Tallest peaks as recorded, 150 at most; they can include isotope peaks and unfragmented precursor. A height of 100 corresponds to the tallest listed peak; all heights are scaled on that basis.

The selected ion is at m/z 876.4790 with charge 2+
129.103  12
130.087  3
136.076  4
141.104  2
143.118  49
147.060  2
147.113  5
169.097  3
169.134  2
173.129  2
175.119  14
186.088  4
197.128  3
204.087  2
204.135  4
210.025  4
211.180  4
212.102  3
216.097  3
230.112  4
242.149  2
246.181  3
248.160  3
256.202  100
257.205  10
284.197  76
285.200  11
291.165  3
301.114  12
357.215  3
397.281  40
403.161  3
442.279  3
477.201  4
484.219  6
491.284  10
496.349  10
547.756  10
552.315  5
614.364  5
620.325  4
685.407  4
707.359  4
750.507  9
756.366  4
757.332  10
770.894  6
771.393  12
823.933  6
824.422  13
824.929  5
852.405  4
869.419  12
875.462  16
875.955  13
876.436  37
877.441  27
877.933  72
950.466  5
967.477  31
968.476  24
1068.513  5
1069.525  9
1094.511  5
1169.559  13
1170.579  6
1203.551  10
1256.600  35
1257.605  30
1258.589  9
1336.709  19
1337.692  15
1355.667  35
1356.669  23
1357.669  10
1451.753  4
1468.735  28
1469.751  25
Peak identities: 147.113 (y1), 248.160 (y2), 491.284 (y4), 620.325 (y5), 707.359 (y6), 967.477 (y8), 1068.513 (y9), 1169.559 (y10), 1256.600 (y11), 1355.667 (y12), 284.197 (b2), 397.281 (b3), 496.349 (b4), 129.103 (y1-H2O), 130.087 (y1-NH3), 852.405 (y7-H2O), 143.118 (a1), 256.202 (a2), 477.201 (int(PYSE)), 136.076 (imm Y), 257.205 (a2 iso1), 285.200 (b2 iso1), 968.476 (y8 iso1), 1257.605 (y11 iso1), 1356.669 (y12 iso1), 1357.669 (y12 iso2)
First choice: (cam)-LLIVSTTPYSEKDTK
Confidence: favoured
Precursor neutral mass: 1750.943 Da

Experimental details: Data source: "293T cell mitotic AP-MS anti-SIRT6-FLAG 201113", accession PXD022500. The sample is from Homo sapiens. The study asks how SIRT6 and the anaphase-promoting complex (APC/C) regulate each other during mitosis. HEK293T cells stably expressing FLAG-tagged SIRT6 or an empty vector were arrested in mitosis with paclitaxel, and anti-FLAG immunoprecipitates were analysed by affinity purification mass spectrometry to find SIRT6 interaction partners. Experimental condition: strain: HEK293T; material: cells; treatment: paclitaxel (mitotic arrest); time: mitosis; medium: DMEM with 10% fetal bovine serum; extract: anti-FLAG immunoprecipitation, in-gel digest. The protein sample was treated with trypsin for digestion. Fragmentation by HCD; spectra measured on Q Exactive HF.